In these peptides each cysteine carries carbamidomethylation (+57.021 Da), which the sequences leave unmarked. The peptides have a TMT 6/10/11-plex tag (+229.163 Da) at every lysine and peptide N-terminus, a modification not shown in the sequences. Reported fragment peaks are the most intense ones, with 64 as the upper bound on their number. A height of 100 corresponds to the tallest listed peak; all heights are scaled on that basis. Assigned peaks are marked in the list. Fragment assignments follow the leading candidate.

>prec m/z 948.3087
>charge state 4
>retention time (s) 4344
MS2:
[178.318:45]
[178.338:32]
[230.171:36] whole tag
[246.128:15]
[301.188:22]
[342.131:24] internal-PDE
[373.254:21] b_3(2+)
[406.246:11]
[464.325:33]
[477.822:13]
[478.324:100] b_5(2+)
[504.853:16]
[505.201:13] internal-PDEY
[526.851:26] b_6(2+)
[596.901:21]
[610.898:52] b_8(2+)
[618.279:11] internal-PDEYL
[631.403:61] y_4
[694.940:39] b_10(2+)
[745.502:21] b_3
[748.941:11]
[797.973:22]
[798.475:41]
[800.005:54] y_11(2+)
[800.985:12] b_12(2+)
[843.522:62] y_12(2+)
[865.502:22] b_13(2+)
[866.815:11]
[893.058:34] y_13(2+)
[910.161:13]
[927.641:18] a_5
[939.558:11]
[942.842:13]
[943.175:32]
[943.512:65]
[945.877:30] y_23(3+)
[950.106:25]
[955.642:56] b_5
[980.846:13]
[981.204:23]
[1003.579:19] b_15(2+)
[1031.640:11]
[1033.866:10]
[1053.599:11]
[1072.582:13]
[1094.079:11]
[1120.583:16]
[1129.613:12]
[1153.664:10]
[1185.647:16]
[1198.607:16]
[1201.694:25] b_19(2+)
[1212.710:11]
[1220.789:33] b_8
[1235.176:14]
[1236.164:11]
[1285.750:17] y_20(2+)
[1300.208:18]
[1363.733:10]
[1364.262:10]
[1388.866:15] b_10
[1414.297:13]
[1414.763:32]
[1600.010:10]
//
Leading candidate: ASKPLPPAPAPDEYLVSPITGEKIPASK
Probability: 0.90
Modifications: only the fixed ones; Calculated mass: 3789.2103 Da; Error: -1.2 ppm; Explained intensity: 52%; Cleavages seen: 12 of 27; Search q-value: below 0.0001; Protein: Splicing factor 3A subunit 1 (SF3A1, Q15459); Location: 397-424; Protein's organism: Homo sapiens; Measured neutral mass: 3789.206 Da; Order not fixed by the main ion series: A1-K3, P4-L5, P7-A8, P9-A10, P11-D12, Y14-L15, P18-I19, T20-I24, P25-K28

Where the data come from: The sample was taken from Homo sapiens. Sample conditions: material: cultured cells. The protease used was trypsin. These are HCD spectra acquired on Orbitrap Fusion Lumos.